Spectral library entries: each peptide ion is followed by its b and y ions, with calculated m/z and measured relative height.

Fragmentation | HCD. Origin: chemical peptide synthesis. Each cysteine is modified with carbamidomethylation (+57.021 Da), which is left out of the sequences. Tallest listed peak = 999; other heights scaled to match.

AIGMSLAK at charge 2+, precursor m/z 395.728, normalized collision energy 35
606.328 / 999 y6
218.150 / 454 y2
418.266 / 232 y4
185.128 / 184 b2
147.113 / 181 y1
331.234 / 157 y3
549.307 / 64 y5
242.150 / 55 b3
460.222 / 48 b5
719.412 / 36 y7

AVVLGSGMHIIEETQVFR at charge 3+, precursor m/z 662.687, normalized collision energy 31
802.398 / 999 y14(2+)
858.941 / 870 y15(2+)
908.475 / 851 y16(2+)
171.113 / 647 b2
1021.531 / 586 y8
270.181 / 451 b3
1134.615 / 279 y9
636.341 / 246 y10(2+)
773.888 / 135 y13(2+)
779.405 / 127 y6
650.362 / 107 y5
1271.674 / 105 y10
175.119 / 82 y1
730.372 / 59 y12(2+)
322.187 / 47 y2
421.256 / 42 y3
549.314 / 36 y4
383.265 / 30 b4
701.861 / 28 y11(2+)
1459.736 / 19 y12
1603.790 / 17 y14
965.524 / 11 b10
1402.715 / 10 y11
440.287 / 10 b5

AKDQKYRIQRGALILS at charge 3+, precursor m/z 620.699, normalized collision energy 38
764.939 / 999 b13(2+)
830.978 / 598 y14(2+)
708.397 / 350 b12(2+)
773.465 / 318 y13(2+)
821.481 / 284 b14(2+)
106.050 / 241 y1
219.134 / 201 y2
200.139 / 141 b2
315.166 / 99 b3
709.436 / 94 y12(2+)
645.388 / 81 y11(2+)
644.368 / 56 b10(2+)
672.878 / 38 b11(2+)
895.026 / 26 y15(2+)
563.856 / 22 y10(2+)

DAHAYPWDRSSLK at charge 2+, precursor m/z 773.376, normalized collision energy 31
988.521 / 999 y8
395.167 / 685 b4
324.130 / 596 b3
1151.584 / 512 y9
1222.621 / 370 y10
558.231 / 361 b5
680.344 / 282 y11(2+)
715.862 / 137 y12(2+)
590.362 / 133 y5
147.113 / 79 y1
643.781 / 78 b11(2+)
700.323 / 77 b12(2+)
260.197 / 51 y2
891.468 / 43 y7
956.390 / 33 b8

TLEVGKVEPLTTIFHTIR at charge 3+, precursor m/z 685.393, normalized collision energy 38
215.139 / 999 b2
673.378 / 861 y5
1198.694 / 661 y10
988.557 / 544 y8
526.310 / 450 y4
887.510 / 399 y7
786.462 / 369 y6
344.182 / 368 b3
389.251 / 332 y3
175.119 / 311 y1
856.477 / 208 b8
1327.737 / 205 y11
263.658 / 160 y4(2+)
1426.805 / 106 y12
288.203 / 91 y2
599.851 / 87 y10(2+)
443.250 / 82 b4
337.193 / 47 y5(2+)
727.435 / 44 b7
477.269 / 44 b9(2+)
806.464 / 44 y14(2+)
953.530 / 37 b9
393.735 / 30 y6(2+)